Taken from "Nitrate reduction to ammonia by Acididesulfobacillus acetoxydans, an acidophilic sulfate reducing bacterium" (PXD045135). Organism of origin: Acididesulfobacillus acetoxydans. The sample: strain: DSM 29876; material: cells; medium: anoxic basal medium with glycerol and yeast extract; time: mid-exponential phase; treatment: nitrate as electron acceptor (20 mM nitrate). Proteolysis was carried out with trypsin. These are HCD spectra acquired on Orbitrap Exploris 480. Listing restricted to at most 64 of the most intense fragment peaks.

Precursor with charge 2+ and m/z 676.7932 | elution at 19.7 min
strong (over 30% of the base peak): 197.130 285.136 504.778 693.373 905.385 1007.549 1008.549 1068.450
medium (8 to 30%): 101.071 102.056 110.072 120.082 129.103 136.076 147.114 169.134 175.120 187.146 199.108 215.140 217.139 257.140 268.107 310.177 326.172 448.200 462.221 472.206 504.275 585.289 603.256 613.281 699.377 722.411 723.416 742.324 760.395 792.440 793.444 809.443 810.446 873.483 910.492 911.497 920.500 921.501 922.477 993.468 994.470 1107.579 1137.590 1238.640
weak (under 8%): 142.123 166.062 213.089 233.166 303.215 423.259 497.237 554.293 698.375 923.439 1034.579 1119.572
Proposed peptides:
#1 FHYYEGYSMR, 99%
Calculated mass: 1351.5656 Da
Precursor error: +4.6 ppm
Intensity explained: 24%
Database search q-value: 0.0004
Source protein: Purine nucleoside phosphorylase (DEACI_2543, A0A8S0W8U4)
Species: Acididesulfobacillus acetoxydans
Precursor neutral mass: 1351.572 Da
Interpreted peaks:
y1 175.120
y5 613.281
y6 742.324
y7 905.385
y8 1068.450
y9²⁺ 603.256
b2 285.136
b3 448.200
a2 257.140
imm(E) 102.056
imm(H) 110.072
imm(F) 120.082
imm(Y) 136.076
Probably co-isolated: LTEPTSGEIIYK/2 at m/z 675.87, with y1 147.114, b2 215.140, y2 310.177, y3 423.259, y6 722.411, y7 809.443, y8 910.492, y9 1007.549